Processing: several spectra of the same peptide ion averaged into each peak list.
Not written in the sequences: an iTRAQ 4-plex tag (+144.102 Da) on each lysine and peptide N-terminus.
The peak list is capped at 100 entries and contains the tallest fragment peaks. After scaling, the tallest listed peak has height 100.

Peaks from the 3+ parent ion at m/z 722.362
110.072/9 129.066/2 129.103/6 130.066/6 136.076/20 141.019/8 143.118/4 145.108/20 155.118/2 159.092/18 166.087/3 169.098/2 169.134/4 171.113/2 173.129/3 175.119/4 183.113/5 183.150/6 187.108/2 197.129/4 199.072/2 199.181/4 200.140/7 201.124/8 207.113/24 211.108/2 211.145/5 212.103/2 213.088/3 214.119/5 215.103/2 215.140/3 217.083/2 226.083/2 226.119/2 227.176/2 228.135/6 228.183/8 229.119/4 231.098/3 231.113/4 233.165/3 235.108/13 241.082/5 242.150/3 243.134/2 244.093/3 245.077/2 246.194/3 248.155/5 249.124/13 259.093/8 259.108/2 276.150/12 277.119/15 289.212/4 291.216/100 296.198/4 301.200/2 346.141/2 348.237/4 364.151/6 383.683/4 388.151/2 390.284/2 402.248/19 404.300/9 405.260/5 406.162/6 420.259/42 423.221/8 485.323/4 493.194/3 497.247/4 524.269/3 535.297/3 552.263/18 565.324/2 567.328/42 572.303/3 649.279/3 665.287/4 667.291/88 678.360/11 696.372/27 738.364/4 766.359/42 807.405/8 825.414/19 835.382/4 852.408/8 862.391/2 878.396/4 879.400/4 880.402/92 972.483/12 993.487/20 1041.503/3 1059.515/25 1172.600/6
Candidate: MFEDVNILSFEEFEK
Conf.: confident, 99%
Also possible: none close
Formula: C94[13C]6H149N19[15N]2O30S
Monoisotopic mass: 2164.0642 Da
Bond coverage: 14 of 14
Stretches of unproven order: none
Annotated peaks:
tag ion: 145.108
int. LS-28: 173.129
int. LS-18: 183.113
int. DV-28: 187.108
int. IL-28: 199.181
int. NI-28: 200.140
int. LS: 201.124
int. SF-28: 207.113
int. VN: 214.119
int. DV: 215.103
int. ED-28: 217.083
int. IL: 227.176
int. NI: 228.135
int. EE-28: 231.098
int. SF: 235.108
int. EE-18: 241.082
int. ED: 245.077
a1: 248.155
int. FE-28: 249.124
int. EE: 259.093
int. FE-18: 259.108
b1: 276.150
int. FE: 277.119
y1: 291.216
int. SFE-18: 346.141
int. SFE: 364.151
int. FEE-18: 388.151
y2-18: 402.248
int. FEE: 406.162
y2: 420.259
b2: 423.221
int. SFEE: 493.194
a3: 524.269
b3: 552.263
y3: 567.328
b4-18: 649.279
b4: 667.291
y4-18: 678.360
y4: 696.372
a5: 738.364
b5: 766.359
y5: 825.414
a6: 852.408
b6-18: 862.391
b6: 880.402
y6: 972.483
b7: 993.487
y7-18: 1041.503
y7: 1059.515
y8: 1172.600

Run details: Sample from Plasmodium falciparum. Fragmentation used: HCD.